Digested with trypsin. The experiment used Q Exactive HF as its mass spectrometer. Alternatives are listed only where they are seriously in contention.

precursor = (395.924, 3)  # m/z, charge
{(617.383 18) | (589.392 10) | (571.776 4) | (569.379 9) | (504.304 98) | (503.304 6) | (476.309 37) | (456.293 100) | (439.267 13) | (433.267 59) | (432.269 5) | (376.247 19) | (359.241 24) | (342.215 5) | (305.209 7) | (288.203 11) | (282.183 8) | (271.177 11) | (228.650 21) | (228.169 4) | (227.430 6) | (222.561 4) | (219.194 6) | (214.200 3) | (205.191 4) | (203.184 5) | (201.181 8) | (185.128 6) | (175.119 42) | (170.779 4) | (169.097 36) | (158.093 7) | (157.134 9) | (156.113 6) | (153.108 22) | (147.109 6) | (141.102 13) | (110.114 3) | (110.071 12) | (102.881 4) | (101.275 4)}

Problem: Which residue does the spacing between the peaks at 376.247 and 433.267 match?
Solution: The step is 57.020; glycine (G) has residue mass 57.021 and matches it.

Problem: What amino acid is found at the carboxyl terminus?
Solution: Arginine, i.e. R.

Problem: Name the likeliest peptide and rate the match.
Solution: [iTRAQ8plex]-AGALLPAIR (0.99)

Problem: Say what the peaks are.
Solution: y4 (456.293) | b3 (504.304) | b2 (433.267) | y1 (175.119) | a3 (476.309) | internal-PA (169.097) | y3 (359.241) | y4^2 (228.650) | b1 (376.247) | b4 (617.383) | internal-PA-28 (141.102) | y4-17 (439.267) | y2 (288.203) | y2-17 (271.177) | internal-AL-28 (157.134) | y5 (569.379) | internal-LPA (282.183) | intact tag (305.209) | y1-17 (158.093) | internal-AL (185.128) | y3-17 (342.215)

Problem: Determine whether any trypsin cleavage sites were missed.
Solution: No missed cleavages.

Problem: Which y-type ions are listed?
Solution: y1, y2, y3, y4 and y5.

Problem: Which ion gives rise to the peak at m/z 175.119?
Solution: The annotation at m/z 175.119 is y1, which stands for the last residue (R), charge 1+.